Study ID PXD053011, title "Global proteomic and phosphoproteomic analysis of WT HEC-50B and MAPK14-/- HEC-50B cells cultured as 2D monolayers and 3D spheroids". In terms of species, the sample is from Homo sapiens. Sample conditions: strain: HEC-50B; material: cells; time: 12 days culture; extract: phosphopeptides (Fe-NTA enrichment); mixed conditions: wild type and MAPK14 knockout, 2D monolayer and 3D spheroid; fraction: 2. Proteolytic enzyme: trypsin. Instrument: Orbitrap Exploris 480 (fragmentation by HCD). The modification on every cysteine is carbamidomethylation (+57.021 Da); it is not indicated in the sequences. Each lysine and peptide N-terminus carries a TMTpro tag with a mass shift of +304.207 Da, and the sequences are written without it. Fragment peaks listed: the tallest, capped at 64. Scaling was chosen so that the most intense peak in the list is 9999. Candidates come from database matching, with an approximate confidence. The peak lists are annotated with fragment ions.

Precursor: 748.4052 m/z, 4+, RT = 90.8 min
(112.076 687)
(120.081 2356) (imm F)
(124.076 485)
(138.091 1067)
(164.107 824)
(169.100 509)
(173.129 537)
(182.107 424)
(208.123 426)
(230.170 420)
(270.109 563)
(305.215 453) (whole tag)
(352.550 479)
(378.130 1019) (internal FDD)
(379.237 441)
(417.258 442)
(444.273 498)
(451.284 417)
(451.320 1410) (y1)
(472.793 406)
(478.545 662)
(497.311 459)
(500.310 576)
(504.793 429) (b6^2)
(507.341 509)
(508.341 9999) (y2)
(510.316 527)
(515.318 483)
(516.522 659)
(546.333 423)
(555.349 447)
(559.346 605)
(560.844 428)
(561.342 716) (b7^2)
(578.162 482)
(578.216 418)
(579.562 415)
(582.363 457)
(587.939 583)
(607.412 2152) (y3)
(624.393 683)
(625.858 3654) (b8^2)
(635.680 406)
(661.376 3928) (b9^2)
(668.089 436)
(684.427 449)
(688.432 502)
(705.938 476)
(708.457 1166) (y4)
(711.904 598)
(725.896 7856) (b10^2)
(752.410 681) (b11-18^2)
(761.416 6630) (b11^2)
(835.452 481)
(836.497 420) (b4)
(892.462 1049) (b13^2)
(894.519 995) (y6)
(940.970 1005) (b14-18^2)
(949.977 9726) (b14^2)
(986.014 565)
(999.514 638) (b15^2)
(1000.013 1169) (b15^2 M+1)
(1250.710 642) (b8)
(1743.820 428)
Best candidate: RDFIATLEAEAFDDVVGETVGK
Conf.: confident
Not ruled out: none
Formula: C121[13C]14H214N28[15N]4O43 | Error: +0.8 ppm | Matched intensity: 73% | Backbone bonds with an ion: 15 of 21 | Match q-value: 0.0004 | Taxon: Homo sapiens